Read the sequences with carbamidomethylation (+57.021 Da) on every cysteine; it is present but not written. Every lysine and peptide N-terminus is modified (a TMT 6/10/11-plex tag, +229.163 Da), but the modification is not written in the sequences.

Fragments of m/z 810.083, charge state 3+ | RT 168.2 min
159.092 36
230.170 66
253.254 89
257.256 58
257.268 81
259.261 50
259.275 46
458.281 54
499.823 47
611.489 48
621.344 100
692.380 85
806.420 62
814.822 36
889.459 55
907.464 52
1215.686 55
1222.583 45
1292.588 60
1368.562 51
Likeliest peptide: DLYANTVLSGGTTMFPGIADR (very likely)
Modifications: only the fixed ones
Chemical formula: C104[13C]4H171N26[15N]O34S
Calculated monoisotopic mass: 2427.2307 Da
Backbone bonds with an ion: 6 of 20
Precursor neutral mass: 2427.227 Da
Fragment assignments: y12 at 1222.583 | b2 at 458.281 | b3 at 621.344 | b4 at 692.380 | b5 at 806.420 | b6 at 907.464 | y13-NH3 at 1292.588 | b6-H2O at 889.459 | tag ion at 230.170

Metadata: Sampled organism(s): Mytilus galloprovincialis. For digestion, trypsin was used. Spectra were acquired on LTQ Orbitrap Elite.